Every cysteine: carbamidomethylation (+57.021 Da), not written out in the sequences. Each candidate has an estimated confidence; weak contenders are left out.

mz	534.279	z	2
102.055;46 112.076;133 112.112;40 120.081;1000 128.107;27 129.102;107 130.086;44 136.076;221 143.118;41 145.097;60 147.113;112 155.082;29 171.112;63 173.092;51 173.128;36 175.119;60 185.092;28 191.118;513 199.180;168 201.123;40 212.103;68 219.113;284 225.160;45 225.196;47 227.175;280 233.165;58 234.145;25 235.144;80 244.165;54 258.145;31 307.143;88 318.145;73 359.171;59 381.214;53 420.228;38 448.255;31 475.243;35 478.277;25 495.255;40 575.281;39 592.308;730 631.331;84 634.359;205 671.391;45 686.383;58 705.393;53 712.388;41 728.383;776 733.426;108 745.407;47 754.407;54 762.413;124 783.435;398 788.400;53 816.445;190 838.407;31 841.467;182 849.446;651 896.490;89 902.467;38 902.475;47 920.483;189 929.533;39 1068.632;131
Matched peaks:
y1: 147.113
y2: 234.145
y3: 381.214
y4: 495.255
y5: 592.308
y6: 705.393
y7: 762.413
y8: 849.446
y9: 920.483
b2: 219.113
y1-18: 129.102
y1-17: 130.086
y5-17: 575.281
y9-18: 902.475
a2: 191.118
GL-28 internal: 143.118
GL internal: 171.112
PN internal: 212.103
SGL internal: 258.145
PNF internal: 359.171
immonium F: 120.081
Proposed sequence: FASGLPNFSK
Confidence: confident
Modifications: none
Molecular formula: C50H74N12O14
Neutral mass: 1066.543 Da

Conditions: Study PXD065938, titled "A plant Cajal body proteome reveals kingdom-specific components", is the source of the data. The sample was prepared from Nicotiana benthamiana. The sample was digested using trypsin. The peak lists were processed by MaxQuant, which moves fragments of known charge to their 1+ m/z.